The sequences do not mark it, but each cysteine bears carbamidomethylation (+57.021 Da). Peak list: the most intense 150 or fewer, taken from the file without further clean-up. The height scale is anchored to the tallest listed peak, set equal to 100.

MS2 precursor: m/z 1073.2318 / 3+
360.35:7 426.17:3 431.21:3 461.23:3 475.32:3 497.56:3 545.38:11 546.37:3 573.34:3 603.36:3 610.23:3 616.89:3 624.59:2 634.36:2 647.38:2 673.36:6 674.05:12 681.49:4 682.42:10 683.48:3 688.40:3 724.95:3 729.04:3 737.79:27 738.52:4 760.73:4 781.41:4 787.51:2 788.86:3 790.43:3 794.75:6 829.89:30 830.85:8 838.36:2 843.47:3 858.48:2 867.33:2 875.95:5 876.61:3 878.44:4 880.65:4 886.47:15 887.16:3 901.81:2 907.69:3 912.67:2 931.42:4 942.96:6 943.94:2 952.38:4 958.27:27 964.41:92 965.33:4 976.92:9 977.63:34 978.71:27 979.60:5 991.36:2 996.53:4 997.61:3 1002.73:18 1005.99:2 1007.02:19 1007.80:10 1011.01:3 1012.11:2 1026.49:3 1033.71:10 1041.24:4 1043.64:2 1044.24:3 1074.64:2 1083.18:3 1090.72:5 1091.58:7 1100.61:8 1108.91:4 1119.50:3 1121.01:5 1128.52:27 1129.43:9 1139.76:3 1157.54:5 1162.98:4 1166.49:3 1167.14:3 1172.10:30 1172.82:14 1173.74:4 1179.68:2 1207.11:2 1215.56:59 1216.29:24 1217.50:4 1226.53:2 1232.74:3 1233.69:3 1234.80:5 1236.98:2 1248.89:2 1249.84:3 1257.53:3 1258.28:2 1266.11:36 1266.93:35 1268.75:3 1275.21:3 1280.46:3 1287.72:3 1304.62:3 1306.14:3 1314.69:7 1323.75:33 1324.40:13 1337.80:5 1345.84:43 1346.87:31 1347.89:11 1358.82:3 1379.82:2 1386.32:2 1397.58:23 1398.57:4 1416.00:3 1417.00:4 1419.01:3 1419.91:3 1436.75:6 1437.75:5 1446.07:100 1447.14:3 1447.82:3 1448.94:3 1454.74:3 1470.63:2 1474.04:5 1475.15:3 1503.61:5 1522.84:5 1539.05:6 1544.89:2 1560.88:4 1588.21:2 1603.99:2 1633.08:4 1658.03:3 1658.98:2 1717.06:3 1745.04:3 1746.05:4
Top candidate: AAADPFDTSSGSVQLIAIKPSALPVVHPASDR 99%
PTMs: none; Elemental formula: C142H229N39O46; Calculated mass: 3216.6779 Da; Precursor mass error: -1.3 ppm; Explained intensity: 38%; Backbone bonds with an ion: 15 of 31
Fragment matches: 545.38: y5; 682.42: y6; 880.65: y8; 977.63: y9; 1248.89: y12; 1345.84: y13; 1474.04: y14; 737.79: y14^2+; 1658.03: y16; 829.89: y16^2+; 886.47: y17^2+; 1007.02: y19^2+; 1128.52: y22^2+; 1172.10: y23^2+; 1215.56: y24^2+; 1266.11: y25^2+; 573.34: b6; 688.40: b7; 1447.82: b15; 1560.88: b16; 1745.04: b18; 958.27: y28-H2O^3+ or y28-NH3^3+; 546.37: y5 13C; 683.48: y6 13C; 978.71: y9 13C; 1346.87: y13 13C; 1448.94: b15 13C; 1475.15: y14 13C; 1658.98: y16 13C

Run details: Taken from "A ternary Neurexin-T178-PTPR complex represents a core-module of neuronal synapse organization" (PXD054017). Species listed for the study: Mus musculus and Rattus norvegicus. Conditions of this sample: material: brain membrane fraction; treatment: affinity purification with anti-NRX1A; method: Orbitrap Elite, CID top10. The peptides come from proteins digested with trypsin. Fragmentation | CID. Low-resolution MS/MS; allow 0.5 m/z on fragment masses.